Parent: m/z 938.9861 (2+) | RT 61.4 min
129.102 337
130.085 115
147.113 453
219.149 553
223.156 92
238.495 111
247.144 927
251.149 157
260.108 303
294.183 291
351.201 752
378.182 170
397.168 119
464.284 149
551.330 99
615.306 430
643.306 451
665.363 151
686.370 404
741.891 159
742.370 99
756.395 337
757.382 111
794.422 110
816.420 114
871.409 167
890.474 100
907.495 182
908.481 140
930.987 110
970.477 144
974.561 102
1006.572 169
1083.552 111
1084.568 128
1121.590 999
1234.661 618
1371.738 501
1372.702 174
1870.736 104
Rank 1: VFMQHIDVLENSLGFK
Conf.: 0.99
Calculated mass: 1875.9553 Da | Precursor error: +1.2 ppm | Cleavages seen: 14 of 15 | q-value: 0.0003
Peaks accounted for: y1 (147.113), y2 (294.183), y3 (351.201), y4 (464.284), y5 (551.330), y6 (665.363), y8 (907.495), y9 (1006.572), y10 (1121.590), y11 (1234.661), y12 (1371.738), y12++ (686.370), b2 (247.144), b3 (378.182), b5 (643.306), b6 (756.395), b7 (871.409), b8 (970.477), b9 (1083.552), y1-H2O (129.102), y1-NH3 (130.085), y8-NH3 (890.474), y13-NH3++ (741.891), a2 (219.149), a5 (615.306), int HI-CO (223.156), int HI (251.149), int MQ (260.108), int MQH (397.168)

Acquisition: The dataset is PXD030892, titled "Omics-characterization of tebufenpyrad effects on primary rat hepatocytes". The sample originates from Rattus norvegicus. Sample details: treatment: vehicle (DMSO); dose: 0 µM (1% DMSO); time: 24 h. Cleaved with trypsin. Instrument of acquisition: Q Exactive.